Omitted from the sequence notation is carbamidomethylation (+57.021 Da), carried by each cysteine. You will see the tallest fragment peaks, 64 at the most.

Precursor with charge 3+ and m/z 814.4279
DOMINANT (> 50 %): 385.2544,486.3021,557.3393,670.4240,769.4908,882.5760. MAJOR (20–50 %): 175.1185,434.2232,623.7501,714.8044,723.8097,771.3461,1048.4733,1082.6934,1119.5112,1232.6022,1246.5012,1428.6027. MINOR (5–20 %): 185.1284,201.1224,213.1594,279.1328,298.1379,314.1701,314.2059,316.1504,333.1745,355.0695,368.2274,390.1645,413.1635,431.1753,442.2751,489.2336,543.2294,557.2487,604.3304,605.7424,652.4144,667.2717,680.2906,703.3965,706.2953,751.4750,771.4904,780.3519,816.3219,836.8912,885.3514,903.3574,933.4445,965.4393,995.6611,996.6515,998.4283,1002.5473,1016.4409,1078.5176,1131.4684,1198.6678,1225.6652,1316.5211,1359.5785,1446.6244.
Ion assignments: 175.1185 (y(1)+ +R) | 385.2544 (y(3)+ +PI) | 486.3021 (y(4)+ +T) | 557.3393 (y(5)+ +A) | 670.4240 (y(6)+ +L) | 769.4908 (y(7)+ +V) | 882.5760 (y(8)+ +L) | 995.6611 (y(9)+ +I) | 1082.6934 (y(10)+ +S) | 543.2294 (b(5)+) | 816.3219 (b(8)+ +SDA) | 903.3574 (b(9)+ +S) | 1016.4409 (b(10)+ +L) | 1131.4684 (b(11)+ +N(deam)) | 1246.5012 (b(12)+ +D) | 623.7501 (b(12)++) | 1359.5785 (b(13)+ +I) | 680.2906 (b(13)++) | 723.8097 (b(14)++ +S) | 780.3519 (b(15)++ +I) | 836.8912 (b(16)++ +L) | 368.2274 (y(3)-NH3+) | 652.4144 (y(6)-H2O+) | 751.4750 (y(7)-H2O+) | 885.3514 (b(9)-H2O+) | 998.4283 (b(10)-H2O+) | 1428.6027 (b(14)-H2O+) | 714.8044 (b(14)-H2O++) | 771.3461 (b(15)-H2O++) | 185.1284 (int. LA) | 201.1224 (int. SL) | 213.1594 (int. LV) | 298.1379 (int. SLN(deam)-H2O) | 314.2059 (int. ISI) | 316.1504 (int. SLN(deam)) | 431.1753 (int. SLN(deam)D)
Top hit: GYNHASDASLN(deam)DISILVLATPIR, firm
Mods: deamidation on N11; Formula: C107H173N29O36; Calculated monoisotopic mass: 2440.2598 Da; Precursor mass error: +0.8 ppm; Matched intensity: 76%; Species: Nezara viridula; Residues whose order the peaks leave open: G1-A5, S6-A8, P21-I22

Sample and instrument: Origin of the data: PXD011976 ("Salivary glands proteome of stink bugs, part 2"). The sample was sourced from Nezara viridula. Recorded for this sample: material: salivary glands; sex and stage: mature female; extract: soluble protein extract, trypsin digest. Protease: trypsin. The measurements were made on Q Exactive Plus.